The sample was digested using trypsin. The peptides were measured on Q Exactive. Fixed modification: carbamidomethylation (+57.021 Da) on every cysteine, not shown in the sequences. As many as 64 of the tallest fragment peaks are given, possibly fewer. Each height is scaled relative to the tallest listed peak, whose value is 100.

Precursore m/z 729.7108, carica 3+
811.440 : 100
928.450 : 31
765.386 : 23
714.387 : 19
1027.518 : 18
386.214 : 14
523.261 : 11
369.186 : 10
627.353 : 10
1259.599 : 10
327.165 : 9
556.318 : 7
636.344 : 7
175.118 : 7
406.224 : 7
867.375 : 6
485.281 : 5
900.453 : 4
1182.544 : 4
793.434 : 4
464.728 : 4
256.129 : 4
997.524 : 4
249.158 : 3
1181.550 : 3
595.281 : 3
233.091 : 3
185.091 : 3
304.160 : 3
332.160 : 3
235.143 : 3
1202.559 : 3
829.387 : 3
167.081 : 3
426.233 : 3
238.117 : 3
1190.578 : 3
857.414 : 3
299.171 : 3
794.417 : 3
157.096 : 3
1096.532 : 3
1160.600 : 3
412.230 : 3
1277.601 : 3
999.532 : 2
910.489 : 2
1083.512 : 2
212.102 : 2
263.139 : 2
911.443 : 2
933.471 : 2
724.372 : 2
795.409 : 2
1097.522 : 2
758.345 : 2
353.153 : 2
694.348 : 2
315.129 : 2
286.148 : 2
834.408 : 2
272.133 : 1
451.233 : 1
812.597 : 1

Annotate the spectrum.
m/z 175.118: y1 +R
m/z 386.214: y3 +PN
m/z 485.281: y4 +V
m/z 556.318: y5 +A
m/z 627.353: y6 +A
m/z 714.387: y7 +S
m/z 811.440: y8 +P
m/z 406.224: y8^2
m/z 1160.600: y11 +YSV
m/z 523.261: b5
m/z 636.344: b6 +L
m/z 765.386: b7 +E
m/z 928.450: b8 +Y
m/z 464.728: b8^2
m/z 1027.518: b9 +V
m/z 1190.578: b10 +Y
m/z 1277.601: b11 +S
m/z 272.133: y2-NH3
m/z 369.186: y3-NH3
m/z 793.434: y8-H2O
m/z 794.417: y8-NH3
m/z 1259.599: b11-H2O
m/z 900.453: a8
m/z 157.096: int PS-CO
m/z 167.081: int PS-H2O
m/z 185.091: int PS
m/z 212.102: int PN
m/z 235.143: int YV-CO
m/z 238.117: int PSA-H2O
m/z 256.129: int PSA
m/z 263.139: int YV
m/z 327.165: int PSAA
m/z 353.153: int SHQ
m/z 426.233: int PSAAV

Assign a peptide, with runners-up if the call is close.
AVSHQLEYVYSVPSAAVPNR (99%)